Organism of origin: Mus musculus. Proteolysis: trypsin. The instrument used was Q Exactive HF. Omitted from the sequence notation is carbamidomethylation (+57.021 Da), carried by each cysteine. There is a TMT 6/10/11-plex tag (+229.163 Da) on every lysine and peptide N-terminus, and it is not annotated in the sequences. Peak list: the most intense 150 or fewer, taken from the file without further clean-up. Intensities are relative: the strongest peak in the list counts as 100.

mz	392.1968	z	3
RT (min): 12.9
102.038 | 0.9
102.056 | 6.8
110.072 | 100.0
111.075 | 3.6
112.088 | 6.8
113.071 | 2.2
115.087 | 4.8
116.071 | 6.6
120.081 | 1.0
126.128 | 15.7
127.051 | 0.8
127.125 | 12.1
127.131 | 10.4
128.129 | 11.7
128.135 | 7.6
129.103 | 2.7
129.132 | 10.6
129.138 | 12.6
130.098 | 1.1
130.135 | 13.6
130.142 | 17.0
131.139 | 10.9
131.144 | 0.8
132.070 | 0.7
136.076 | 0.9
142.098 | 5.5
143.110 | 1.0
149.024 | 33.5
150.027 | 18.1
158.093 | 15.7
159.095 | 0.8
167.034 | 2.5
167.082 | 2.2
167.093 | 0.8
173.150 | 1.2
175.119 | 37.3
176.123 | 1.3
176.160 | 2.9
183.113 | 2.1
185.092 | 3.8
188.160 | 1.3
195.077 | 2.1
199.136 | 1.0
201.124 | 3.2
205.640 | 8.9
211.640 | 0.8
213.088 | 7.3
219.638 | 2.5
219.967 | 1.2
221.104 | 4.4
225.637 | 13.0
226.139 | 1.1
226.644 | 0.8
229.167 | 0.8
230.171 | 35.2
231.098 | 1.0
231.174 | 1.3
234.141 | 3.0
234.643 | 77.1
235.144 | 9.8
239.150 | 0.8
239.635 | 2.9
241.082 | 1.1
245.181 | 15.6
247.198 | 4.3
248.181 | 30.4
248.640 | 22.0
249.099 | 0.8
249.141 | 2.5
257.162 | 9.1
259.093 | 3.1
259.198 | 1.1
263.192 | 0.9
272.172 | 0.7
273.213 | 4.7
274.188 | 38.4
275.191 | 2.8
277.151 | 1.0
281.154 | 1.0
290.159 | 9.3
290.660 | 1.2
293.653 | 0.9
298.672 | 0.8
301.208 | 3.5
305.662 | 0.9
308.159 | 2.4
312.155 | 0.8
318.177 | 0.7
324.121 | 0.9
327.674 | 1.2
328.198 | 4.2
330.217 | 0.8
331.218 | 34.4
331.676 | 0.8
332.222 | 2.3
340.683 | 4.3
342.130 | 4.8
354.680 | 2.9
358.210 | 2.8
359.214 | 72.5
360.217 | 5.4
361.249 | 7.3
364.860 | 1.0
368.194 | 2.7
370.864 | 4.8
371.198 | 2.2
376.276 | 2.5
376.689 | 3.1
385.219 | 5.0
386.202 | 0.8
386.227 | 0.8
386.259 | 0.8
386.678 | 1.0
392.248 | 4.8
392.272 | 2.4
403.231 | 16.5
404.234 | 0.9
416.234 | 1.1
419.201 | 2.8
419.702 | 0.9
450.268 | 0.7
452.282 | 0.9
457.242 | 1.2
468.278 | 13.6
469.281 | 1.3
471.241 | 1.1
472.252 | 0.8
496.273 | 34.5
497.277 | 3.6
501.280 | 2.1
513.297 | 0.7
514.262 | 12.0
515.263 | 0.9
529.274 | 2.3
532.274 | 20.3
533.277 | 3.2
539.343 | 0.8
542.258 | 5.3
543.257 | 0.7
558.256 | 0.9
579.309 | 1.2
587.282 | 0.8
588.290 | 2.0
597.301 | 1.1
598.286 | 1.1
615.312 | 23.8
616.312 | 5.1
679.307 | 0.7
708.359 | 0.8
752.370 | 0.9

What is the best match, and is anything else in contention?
{"EHM(+15.99)EEVR": "99%"}

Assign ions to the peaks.
m/z 102.056: imm(E)
m/z 110.072: imm(H)
m/z 111.075: imm(H) M+1
m/z 112.088: imm(R-NH3)
m/z 126.128: reporter
m/z 127.125: reporter
m/z 127.131: reporter
m/z 128.129: reporter
m/z 128.135: reporter
m/z 129.132: reporter
m/z 129.138: reporter
m/z 130.135: reporter
m/z 130.142: reporter
m/z 131.139: reporter
m/z 131.144: reporter
m/z 158.093: y1-NH3
m/z 159.095: y1-NH3 M+1
m/z 175.119: y1
m/z 176.123: y1 M+1
m/z 230.171: cleaved tag
m/z 231.098: internal EE-CO
m/z 231.174: cleaved tag M+1
m/z 239.635: b2-H2O(2+)
m/z 241.082: internal EE-H2O
m/z 248.640: b2(2+)
m/z 249.141: b2(2+) M+1
m/z 257.162: y2-NH3
m/z 259.093: internal EE
m/z 274.188: y2
m/z 275.191: y2 M+1
m/z 331.218: a1
m/z 332.222: a1 M+1
m/z 359.214: b1
m/z 360.217: b1 M+1
m/z 370.864: precursor-CH4SO(3+)
m/z 371.198: precursor-CH4SO(3+) M+1
m/z 385.219: y3-H2O
m/z 386.202: y3-NH3
m/z 386.678: b4(2+)
m/z 403.231: y3
m/z 404.234: y3 M+1
m/z 468.278: a2
m/z 469.281: a2 M+1
m/z 496.273: b2
m/z 497.277: b2 M+1
m/z 514.262: y4-H2O
m/z 515.263: y4-H2O M+1
m/z 532.274: y4
m/z 533.277: y4 M+1
m/z 579.309: b3-CH4SO
m/z 615.312: a3
m/z 616.312: a3 M+1
m/z 679.307: y5
m/z 752.370: y6-CH4SO

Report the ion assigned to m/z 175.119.
The peak at m/z 175.119 is assigned to y1, which represents the last residue (R), charge 1+.